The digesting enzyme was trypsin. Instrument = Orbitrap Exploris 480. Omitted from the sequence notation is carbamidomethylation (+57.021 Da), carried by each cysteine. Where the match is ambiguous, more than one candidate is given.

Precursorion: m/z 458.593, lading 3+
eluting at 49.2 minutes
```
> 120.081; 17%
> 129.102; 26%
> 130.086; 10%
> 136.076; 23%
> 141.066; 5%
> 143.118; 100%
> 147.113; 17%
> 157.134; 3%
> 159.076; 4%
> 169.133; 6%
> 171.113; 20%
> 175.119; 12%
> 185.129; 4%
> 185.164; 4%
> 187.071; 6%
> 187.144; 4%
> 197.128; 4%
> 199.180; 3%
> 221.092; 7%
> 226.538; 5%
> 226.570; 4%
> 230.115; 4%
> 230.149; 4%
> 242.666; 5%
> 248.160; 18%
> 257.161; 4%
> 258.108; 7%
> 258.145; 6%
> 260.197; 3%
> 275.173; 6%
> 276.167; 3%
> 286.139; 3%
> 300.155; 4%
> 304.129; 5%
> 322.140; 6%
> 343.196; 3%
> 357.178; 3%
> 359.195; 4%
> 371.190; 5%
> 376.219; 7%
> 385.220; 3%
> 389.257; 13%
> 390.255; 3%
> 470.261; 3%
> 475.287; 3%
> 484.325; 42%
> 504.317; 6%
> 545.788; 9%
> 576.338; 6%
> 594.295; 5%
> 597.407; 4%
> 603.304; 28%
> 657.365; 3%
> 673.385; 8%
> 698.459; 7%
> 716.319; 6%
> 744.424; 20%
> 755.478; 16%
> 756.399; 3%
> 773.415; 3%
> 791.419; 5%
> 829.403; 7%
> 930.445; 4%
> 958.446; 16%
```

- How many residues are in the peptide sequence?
  A total of 13 residues.

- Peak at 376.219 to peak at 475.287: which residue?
  Gap: 99.068 | Match: valine (V) | Residue mass: 99.068

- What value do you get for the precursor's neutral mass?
  1372.757 Da, where the mass equals 3 times (m/z − 1.00728).

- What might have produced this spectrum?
  ADALLVSQTVTQK
Conf.: confident

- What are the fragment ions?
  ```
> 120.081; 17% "unknown"
> 129.102; 26% "y1-H2O"
> 130.086; 10% "y1-NH3"
> 136.076; 23% "unknown"
> 141.066; 5% "unknown"
> 143.118; 100% "unknown"
> 147.113; 17% "y1"
> 157.134; 3% "unknown"
> 159.076; 4% "a2"
> 169.133; 6% "unknown"
> 171.113; 20% "unknown"
> 175.119; 12% "unknown"
> 185.129; 4% "unknown"
> 185.164; 4% "unknown"
> 187.071; 6% "b2"
> 187.144; 4% "unknown"
> 197.128; 4% "unknown"
> 199.180; 3% "unknown"
> 221.092; 7% "unknown"
> 226.538; 5% "unknown"
> 226.570; 4% "unknown"
> 230.115; 4% "a3"
> 230.149; 4% "unknown"
> 242.666; 5% "unknown"
> 248.160; 18% "unknown"
> 257.161; 4% "y2-H2O"
> 258.108; 7% "b3"
> 258.145; 6% "y2-NH3"
> 260.197; 3% "unknown"
> 275.173; 6% "y2"
> 276.167; 3% "unknown"
> 286.139; 3% "unknown"
> 300.155; 4% "unknown"
> 304.129; 5% "unknown"
> 322.140; 6% "unknown"
> 343.196; 3% "a4"
> 357.178; 3% "unknown"
> 359.195; 4% "y3-NH3"
> 371.190; 5% "b4"
> 376.219; 7% "y3"
> 385.220; 3% "unknown"
> 389.257; 13% "unknown"
> 390.255; 3% "unknown"
> 470.261; 3% "unknown"
> 475.287; 3% "y4"
> 484.325; 42% "unknown"
> 504.317; 6% "unknown"
> 545.788; 9% "unknown"
> 576.338; 6% "y5"
> 594.295; 5% "unknown"
> 597.407; 4% "unknown"
> 603.304; 28% "unknown"
> 657.365; 3% "unknown"
> 673.385; 8% "unknown"
> 698.459; 7% "unknown"
> 716.319; 6% "unknown"
> 744.424; 20% "unknown"
> 755.478; 16% "unknown"
> 756.399; 3% "unknown"
> 773.415; 3% "y7-H2O"
> 791.419; 5% "y7"
> 829.403; 7% "unknown"
> 930.445; 4% "unknown"
> 958.446; 16% "unknown"
```

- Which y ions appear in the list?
  y1, y2, y3, y4, y5 and y7.